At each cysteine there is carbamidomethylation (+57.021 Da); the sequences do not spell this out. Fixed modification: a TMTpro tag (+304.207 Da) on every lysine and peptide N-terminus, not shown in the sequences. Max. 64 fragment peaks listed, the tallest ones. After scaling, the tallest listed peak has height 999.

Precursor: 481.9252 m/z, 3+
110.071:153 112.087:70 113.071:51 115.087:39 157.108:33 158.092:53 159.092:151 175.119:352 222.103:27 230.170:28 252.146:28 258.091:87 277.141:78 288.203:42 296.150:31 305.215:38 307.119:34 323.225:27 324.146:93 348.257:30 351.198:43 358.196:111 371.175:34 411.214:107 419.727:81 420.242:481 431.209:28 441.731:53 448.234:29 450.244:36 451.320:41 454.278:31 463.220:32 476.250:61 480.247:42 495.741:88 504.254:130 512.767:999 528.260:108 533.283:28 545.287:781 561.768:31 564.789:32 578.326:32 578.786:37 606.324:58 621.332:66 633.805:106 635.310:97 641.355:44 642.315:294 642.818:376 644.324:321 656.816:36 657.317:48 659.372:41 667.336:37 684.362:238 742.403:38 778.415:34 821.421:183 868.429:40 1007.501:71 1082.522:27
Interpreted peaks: 175.119 y1, 288.203 y2, 448.234 y3, 545.287 y4, 351.198 y5^2+, 419.727 y6^2+, 512.767 y7^2+, 420.242 b1, 606.324 b2, 450.244 b4^2+, 578.786 b6^2+, 157.108 y1-H2O, 158.092 y1-NH3, 431.209 y3-NH3, 528.260 y4-NH3, 684.362 y5-NH3, 821.421 y6-NH3, 411.214 y6-NH3^2+, 1007.501 y7-NH3, 504.254 y7-NH3^2+, 441.731 b4-NH3^2+, 578.326 a2, 476.250 precursor-NH3^3+, 258.091 int. PC, 296.150 int. WH-CO, 324.146 int. WH, 371.175 int. PCL, 480.247 int. WHR, 110.071 immonium H, 112.087 immonium R-NH3, 159.092 immonium W, 305.215 tag ion
ID: DWHRPCLR - very high
Chemical formula: C57[13C]7H99N19[15N]2O15S
Calculated monoisotopic mass: 1442.7526 Da
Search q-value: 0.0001
Protein's organism: Mus musculus
Observed mass: 1442.754 Da

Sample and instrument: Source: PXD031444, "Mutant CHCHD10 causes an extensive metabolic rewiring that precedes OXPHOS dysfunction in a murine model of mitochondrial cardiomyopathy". The sample originates from Mus musculus. Conditions of this sample: material: heart. Digest: trypsin. Data were collected with HCD fragmentation on Orbitrap Fusion Lumos.